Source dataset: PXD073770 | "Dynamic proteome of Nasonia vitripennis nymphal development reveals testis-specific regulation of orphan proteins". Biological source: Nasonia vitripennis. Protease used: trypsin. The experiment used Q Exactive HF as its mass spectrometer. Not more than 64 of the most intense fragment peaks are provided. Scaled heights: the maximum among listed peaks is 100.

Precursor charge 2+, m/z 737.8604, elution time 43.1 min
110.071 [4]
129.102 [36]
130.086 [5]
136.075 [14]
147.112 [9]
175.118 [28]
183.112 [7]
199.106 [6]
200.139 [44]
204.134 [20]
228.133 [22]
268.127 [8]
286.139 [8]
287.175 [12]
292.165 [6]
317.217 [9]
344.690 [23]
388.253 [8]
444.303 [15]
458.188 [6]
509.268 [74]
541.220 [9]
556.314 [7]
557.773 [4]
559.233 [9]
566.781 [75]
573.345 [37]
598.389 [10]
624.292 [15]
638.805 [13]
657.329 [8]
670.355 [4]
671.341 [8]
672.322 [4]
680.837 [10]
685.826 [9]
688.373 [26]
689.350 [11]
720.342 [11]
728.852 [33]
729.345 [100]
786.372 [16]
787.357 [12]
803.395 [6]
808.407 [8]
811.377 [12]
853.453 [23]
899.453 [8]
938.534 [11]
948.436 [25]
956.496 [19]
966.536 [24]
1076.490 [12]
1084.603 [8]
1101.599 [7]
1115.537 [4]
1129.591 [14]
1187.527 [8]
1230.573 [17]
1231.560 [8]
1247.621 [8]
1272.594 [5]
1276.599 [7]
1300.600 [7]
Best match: NLDDTIDDERLR
Conf.: 99%
Next best: -
Mass error: +0.2 ppm
Explained intensity: 56%
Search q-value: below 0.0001
Protein: Polyadenylate-binding protein (100113726, A0A7M7J6Q0)
Location: 302-313
Organism: Nasonia vitripennis
Neutral mass: 1473.706 Da
Residues whose order the peaks leave open: none
Matched peaks: y1 175.118; y3 444.303; y4 573.345; y5 688.373; y6 803.395; y8²⁺ 509.268; y9²⁺ 566.781; y10²⁺ 624.292; y11²⁺ 680.837; b2 228.133; b4 458.188; b5 559.233; b6 672.322; b10 1187.527; b11 1300.600; y4-NH3 556.314; y5-H2O 670.355; y5-NH3 671.341; y6-NH3 786.372; y7-NH3 899.453; y9-NH3 1115.537; y9-H2O²⁺ 557.773; b5-H2O 541.220; a2 200.139; a11 1272.594; precursor-H2O²⁺ 728.852; precursor-NH3²⁺ 729.345